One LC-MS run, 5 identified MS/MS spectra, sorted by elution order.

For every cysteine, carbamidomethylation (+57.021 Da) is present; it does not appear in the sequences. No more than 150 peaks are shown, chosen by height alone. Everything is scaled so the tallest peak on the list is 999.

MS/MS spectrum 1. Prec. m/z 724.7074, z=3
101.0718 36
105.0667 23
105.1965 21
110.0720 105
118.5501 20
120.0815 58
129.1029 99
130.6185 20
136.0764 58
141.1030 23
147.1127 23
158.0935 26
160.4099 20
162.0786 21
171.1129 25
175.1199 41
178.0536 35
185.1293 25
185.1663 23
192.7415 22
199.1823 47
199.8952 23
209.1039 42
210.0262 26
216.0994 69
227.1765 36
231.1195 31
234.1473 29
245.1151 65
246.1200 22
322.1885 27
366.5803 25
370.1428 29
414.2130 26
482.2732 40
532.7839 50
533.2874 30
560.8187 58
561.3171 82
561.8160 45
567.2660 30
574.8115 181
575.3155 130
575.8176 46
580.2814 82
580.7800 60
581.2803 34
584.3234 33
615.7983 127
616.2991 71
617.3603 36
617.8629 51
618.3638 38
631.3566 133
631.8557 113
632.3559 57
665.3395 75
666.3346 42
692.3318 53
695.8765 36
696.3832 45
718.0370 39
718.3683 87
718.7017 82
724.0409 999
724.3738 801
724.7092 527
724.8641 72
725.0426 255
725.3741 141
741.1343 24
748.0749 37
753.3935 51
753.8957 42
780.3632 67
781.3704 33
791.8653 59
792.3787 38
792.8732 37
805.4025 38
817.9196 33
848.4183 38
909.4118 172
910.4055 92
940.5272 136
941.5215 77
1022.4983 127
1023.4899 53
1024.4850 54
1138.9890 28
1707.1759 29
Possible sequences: {"RQEGLKLDAHLEDQFASGR selected as M+2": 0.99}
Assigned peaks: imm. Q 101.0718; imm. H 110.0720; imm. F 120.0815; y1-NH3 158.0935; int GL 171.1129; y1 175.1199; int AH 209.1039; int ASG 216.0994; int AHL 322.1885; b3 414.2130; b10 2+ 574.8115; b10 2+ M+1 575.3155; b10 2+ M+2 575.8176; y10 2+ 580.2814; y10 2+ M+1 580.7800; y10 2+ M+2 581.2803; b5 584.3234; y11 2+ 615.7983; y11 2+ M+1 616.2991; b11 2+ 631.3566; b11 2+ M+1 631.8557; b11 2+ M+2 632.3559; y6 665.3395; b12 2+ 695.8765; b12 2+ M+1 696.3832; prec-H2O 3+ 718.0370; prec-NH3 3+ 718.3683; prec-NH3 3+ M+1 718.7017; prec 3+ 724.0409; prec 3+ M+1 724.3738; prec 3+ M+2 724.7092; prec 3+ M+3 725.0426; b13 2+ 753.3935; b13 2+ M+1 753.8957; y7 780.3632; y7 M+1 781.3704; y8 909.4118; b8 940.5272; y9 1022.4983

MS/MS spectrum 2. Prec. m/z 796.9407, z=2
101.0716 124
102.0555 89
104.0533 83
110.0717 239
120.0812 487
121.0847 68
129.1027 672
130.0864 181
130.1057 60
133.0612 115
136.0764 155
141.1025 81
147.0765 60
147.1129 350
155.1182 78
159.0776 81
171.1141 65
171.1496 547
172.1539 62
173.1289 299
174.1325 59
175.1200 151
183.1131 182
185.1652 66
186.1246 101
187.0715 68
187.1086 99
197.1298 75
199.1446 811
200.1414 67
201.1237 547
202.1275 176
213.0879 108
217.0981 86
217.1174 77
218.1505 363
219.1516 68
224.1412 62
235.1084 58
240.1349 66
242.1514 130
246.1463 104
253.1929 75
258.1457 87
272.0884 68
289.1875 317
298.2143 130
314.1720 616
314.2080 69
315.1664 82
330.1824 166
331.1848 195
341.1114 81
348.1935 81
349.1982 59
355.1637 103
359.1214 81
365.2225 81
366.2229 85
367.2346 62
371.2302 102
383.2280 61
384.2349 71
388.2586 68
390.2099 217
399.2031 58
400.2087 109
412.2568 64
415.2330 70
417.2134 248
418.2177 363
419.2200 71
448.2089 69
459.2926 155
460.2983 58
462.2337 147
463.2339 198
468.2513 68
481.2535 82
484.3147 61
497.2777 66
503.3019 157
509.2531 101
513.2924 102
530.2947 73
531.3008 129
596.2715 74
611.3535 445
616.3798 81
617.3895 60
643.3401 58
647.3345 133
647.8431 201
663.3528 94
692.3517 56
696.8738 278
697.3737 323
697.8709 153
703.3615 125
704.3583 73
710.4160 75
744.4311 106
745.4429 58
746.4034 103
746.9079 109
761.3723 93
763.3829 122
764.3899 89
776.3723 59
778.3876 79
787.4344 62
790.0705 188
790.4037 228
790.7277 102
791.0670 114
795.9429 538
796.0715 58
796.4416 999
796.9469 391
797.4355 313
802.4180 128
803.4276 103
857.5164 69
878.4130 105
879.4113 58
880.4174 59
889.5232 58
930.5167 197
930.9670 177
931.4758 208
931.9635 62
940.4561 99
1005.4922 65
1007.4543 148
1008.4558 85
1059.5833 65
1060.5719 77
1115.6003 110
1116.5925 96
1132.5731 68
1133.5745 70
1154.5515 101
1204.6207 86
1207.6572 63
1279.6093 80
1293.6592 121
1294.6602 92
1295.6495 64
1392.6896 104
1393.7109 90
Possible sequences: {"VVVSFEKVEDAVAAK selected as M+2": 0.99}
Assigned peaks: imm. E 102.0555; imm. F 120.0812; imm. F M+1 121.0847; y1-H2O 129.1027; y1-NH3 130.0864; y1-H2O M+1 130.1057; y1 147.1129; a2 171.1496; a2 M+1 172.1539; b2 199.1446; y2-H2O 200.1414; y2-NH3 201.1237; y2-NH3 M+1 202.1275; y2 218.1505; y2 M+1 219.1516; int AVA 242.1514; y3 289.1875; b3 298.2143; b4-H2O 367.2346; y4-NH3 371.2302; y4 388.2586; y5 459.2926; y5 M+1 460.2983; y10 2+ 530.2947; b6-H2O 643.3401; y12 2+ 647.3345; y13 2+ 696.8738; y13 2+ M+1 697.3737; y13 2+ M+2 697.8709; y7 703.3615; y7 M+1 704.3583; y14 2+ 746.4034; y14 2+ M+1 746.9079; prec-NH3 2+ 787.4344; prec 2+ 795.9429; prec 2+ M+1 796.4416; prec 2+ M+2 796.9469; y8 802.4180; y8 M+1 803.4276; y9 930.5167; y10 1059.5833; b10 1132.5731; b10 M+1 1133.5745; y12 1293.6592; y12 M+1 1294.6602

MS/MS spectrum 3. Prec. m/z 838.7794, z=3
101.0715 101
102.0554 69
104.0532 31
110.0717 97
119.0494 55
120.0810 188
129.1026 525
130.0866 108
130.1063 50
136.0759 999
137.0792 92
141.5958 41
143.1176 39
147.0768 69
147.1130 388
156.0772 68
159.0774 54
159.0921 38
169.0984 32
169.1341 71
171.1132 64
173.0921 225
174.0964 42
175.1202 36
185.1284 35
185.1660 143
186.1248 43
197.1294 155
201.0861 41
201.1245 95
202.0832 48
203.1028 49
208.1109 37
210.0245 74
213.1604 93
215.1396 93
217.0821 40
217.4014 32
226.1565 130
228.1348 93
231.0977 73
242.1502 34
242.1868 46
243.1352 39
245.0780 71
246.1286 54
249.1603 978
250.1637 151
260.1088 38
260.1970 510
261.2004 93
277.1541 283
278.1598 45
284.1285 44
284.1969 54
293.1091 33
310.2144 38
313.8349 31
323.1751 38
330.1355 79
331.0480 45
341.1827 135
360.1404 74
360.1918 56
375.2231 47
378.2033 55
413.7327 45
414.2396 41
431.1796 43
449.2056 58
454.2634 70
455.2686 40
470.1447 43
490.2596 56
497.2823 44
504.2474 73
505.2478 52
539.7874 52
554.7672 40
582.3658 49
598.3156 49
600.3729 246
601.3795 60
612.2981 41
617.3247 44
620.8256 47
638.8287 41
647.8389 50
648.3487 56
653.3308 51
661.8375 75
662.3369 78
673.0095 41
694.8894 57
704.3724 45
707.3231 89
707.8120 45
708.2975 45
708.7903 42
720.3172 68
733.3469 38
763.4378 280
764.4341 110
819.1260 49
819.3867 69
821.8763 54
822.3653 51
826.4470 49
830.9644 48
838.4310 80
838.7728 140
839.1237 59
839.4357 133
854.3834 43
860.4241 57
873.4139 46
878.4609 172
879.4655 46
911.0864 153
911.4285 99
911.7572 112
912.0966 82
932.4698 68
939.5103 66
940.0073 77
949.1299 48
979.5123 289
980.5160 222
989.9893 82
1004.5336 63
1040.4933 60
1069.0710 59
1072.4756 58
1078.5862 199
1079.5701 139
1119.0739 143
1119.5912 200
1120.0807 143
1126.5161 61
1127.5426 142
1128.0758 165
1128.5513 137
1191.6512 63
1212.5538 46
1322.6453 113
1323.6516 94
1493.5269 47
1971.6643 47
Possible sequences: {"YLTEEAFKGSPVIVTDYPKDIK selected as M+1": 0.99}
Assigned peaks: imm. E 102.0554; imm. F 120.0810; y1-H2O 129.1026; y1-NH3 130.0866; y1-H2O M+1 130.1063; imm. Y 136.0759; imm. Y M+1 137.0792; y1 147.1130; int PV-CO 169.1341; int EA-CO 173.0921; int EA-CO M+1 174.0964; int VI-CO 185.1660; int KG 186.1248; int PV 197.1294; int EA 201.0861; int VT 201.1245; int TE-CO 203.1028; int VI 213.1604; int LT 215.1396; int TD 217.0821; int PK 226.1565; int TE 231.0977; y2-H2O 242.1868; a2 249.1603; a2 M+1 250.1637; y2 260.1970; y2 M+1 261.2004; b2 277.1541; b2 M+1 278.1598; int PVI 310.2144; int PKD 341.1827; int TEE 360.1404; b3-H2O 360.1918; y3 375.2231; b3 378.2033; int TEEA 431.1796; int PKDI 454.2634; int PKDI M+1 455.2686; y8 2+ 490.2596; int DYPK 504.2474; int DYPK M+1 505.2478; y9 2+ 539.7874; b10-H2O 2+ 554.7672; y5-H2O 582.3658; y5 600.3729; y5 M+1 601.3795; b11 2+ 612.2981; b12-NH3 2+ 653.3308; b12 2+ 661.8375; b12 2+ M+1 662.3369; b6 707.3231; y6 763.4378; y6 M+1 764.4341; b7 854.3834; y7 878.4609; y7 M+1 879.4655; y17 2+ 939.5103; y17 2+ M+1 940.0073; y8 979.5123; y8 M+1 980.5160; y9 1078.5862; y20 2+ 1119.0739; y10 1191.6512; b12 1322.6453; b12 M+1 1323.6516

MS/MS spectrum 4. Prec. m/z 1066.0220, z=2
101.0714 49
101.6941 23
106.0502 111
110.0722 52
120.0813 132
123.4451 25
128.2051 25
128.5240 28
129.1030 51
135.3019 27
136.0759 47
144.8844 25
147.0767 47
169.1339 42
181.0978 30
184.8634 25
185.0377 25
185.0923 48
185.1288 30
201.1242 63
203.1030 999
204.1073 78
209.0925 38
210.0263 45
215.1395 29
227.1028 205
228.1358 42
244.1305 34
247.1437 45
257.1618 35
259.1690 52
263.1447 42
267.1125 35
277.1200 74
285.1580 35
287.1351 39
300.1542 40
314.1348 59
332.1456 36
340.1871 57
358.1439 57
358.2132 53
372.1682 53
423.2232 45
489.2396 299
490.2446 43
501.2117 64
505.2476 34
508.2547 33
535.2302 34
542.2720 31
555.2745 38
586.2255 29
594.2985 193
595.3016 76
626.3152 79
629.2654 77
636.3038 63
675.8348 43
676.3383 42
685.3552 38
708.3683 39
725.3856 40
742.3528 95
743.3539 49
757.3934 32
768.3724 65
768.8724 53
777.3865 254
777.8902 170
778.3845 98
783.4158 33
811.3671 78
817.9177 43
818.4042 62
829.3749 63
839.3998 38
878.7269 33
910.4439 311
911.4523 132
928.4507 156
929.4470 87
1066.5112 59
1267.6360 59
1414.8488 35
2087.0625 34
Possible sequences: {"AYHEQLSVPEITNAVFEPS": 0.99}
Assigned peaks: imm. Q 101.0714; y1 106.0502; imm. H 110.0722; imm. F 120.0813; imm. Y 136.0759; y2-H2O 185.0923; int LS 201.1242; y2 203.1030; y2 M+1 204.1073; int PE-H2O 209.0925; int IT 215.1395; int PE 227.1028; int VF 247.1437; int FE 277.1200; int NAV 285.1580; int TNA 287.1351; y3-H2O 314.1348; y3 332.1456; int PEI 340.1871; b3 372.1682; b4 501.2117; int HEQL 508.2547; int PEITN 555.2745; int PEITNA 626.3152; b5 629.2654; b12-H2O 2+ 675.8348; b12-H2O 2+ M+1 676.3383; b6 742.3528; b6 M+1 743.3539; b14-H2O 2+ 768.3724; b14-H2O 2+ M+1 768.8724; b14 2+ 777.3865; b14 2+ M+1 777.8902; b7-H2O 811.3671; b15-H2O 2+ 817.9177; b15-NH3 2+ 818.4042; b7 829.3749; b8-H2O 910.4439; b8-H2O M+1 911.4523; b8 928.4507; b8 M+1 929.4470; b11 1267.6360

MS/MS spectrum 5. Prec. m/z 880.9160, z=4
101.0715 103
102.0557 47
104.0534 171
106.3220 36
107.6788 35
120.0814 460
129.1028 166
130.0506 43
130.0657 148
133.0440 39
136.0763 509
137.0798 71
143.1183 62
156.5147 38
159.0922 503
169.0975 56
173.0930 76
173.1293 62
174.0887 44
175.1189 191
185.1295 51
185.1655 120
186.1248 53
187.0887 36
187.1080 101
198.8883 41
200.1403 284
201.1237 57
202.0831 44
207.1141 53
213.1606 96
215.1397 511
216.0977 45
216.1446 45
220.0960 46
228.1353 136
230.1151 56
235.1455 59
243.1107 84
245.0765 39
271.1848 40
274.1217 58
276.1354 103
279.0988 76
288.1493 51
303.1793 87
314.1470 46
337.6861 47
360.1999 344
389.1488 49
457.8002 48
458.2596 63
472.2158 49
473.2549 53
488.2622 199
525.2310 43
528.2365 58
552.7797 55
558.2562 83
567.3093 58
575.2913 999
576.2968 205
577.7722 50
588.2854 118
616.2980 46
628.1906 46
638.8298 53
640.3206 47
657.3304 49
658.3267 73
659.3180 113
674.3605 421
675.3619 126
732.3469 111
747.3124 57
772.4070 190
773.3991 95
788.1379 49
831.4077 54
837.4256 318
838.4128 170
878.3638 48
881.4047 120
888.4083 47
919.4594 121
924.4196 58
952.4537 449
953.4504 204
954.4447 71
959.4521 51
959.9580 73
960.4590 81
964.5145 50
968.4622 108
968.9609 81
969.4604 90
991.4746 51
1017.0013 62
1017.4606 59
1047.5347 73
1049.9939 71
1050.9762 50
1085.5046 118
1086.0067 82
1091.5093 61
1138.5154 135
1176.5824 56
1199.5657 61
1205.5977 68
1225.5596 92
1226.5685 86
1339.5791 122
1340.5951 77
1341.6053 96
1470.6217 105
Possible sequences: {"GKGMVDALFQGATGMGTQNAIMNSWDYVSQGQR selected as M+2": 0.98}
Assigned peaks: imm. Q 101.0715; imm. M 104.0534; imm. F 120.0814; imm. Y 136.0763; imm. Y M+1 137.0798; imm. W 159.0922; b2-NH3 169.0975; int AT 173.0930; int NS-CO 174.0887; y1 175.1189; int AL 185.1295; b2 186.1248; int VS 187.1080; int NS 202.0831; int SQ 216.0977; int TQ 230.1151; int QN 243.1107; int SW 274.1217; int FQ 276.1354; int DY 279.0988; y5 2+ 288.1493; y2 303.1793; int QNA 314.1470; y6 2+ 337.6861; y3 360.1999; int SWD 389.1488; b5 473.2549; y4 488.2622; b11 2+ 552.7797; y5-NH3 558.2562; y5 575.2913; y5 M+1 576.2968; b6 588.2854; b13 2+ 638.8298; y6-NH3 657.3304; b14-H2O 2+ 658.3267; b7 659.3180; y6 674.3605; y6 M+1 675.3619; b8 772.4070; y7 837.4256; b9 919.4594; b19-NH3 2+ 924.4196; y8 952.4537; y8 M+1 953.4504; b20-H2O 2+ 959.4521; b20-NH3 2+ 959.9580; b20-NH3 2+ M+1 960.4590; b20 2+ 968.4622; b20 2+ M+1 968.9609; b20 2+ M+2 969.4604; b10 1047.5347; y9 1138.5154; y10 1225.5596; y10 M+1 1226.5685; b26 2+ 1341.6053; y12 1470.6217

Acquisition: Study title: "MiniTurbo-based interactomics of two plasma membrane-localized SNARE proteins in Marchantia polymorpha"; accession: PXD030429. Material from Marchantia polymorpha was analysed. Proteolysis: trypsin. The mass spectrometer used was Q Exactive, with HCD as the fragmentation method.